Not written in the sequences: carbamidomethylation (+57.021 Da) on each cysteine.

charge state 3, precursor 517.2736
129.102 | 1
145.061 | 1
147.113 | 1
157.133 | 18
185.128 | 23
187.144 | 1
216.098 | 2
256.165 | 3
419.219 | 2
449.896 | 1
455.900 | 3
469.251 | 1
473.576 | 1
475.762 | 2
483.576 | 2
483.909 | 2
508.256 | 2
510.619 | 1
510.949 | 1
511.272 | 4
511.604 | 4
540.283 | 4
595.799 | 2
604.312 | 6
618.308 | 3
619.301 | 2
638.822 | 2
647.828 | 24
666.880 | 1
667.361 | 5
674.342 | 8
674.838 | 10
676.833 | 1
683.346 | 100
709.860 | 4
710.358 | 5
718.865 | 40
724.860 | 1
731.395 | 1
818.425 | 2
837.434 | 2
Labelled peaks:
  147.113 y1 +K
  469.251 y4 +ANH
  837.434 y7 +PRD
  419.219 y7++
  475.762 y8++ +I
  540.283 y9++ +E
  604.312 y10++ +Q
  647.828 y11++ +S
  683.346 y12++ +A
  455.900 y12+++
  718.865 y13++ +A
  185.128 b2 +LA
  256.165 b3 +A
  129.102 y1-H2O
  595.799 y10-NH3++
  638.822 y11-H2O++
  674.342 y12-H2O++
  674.838 y12-NH3++
  709.860 y13-H2O++
  710.358 y13-NH3++
  157.133 a2
  511.272 parent-H2O+++
  216.098 internal SQ
  511.604 parent-H2O+++ iso1
Best hit: LAASQEIPRDANHK (99%)
Mods: none
Calculated mass: 1548.8009 Da
Precursor mass error: -1.2 ppm
Intensity explained: 90%
Order not fixed by the main ion series: P8-D10, A11-H13

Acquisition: Sample conditions: run type: standard. Ions fragmented via HCD. The peptides are synthetic standards.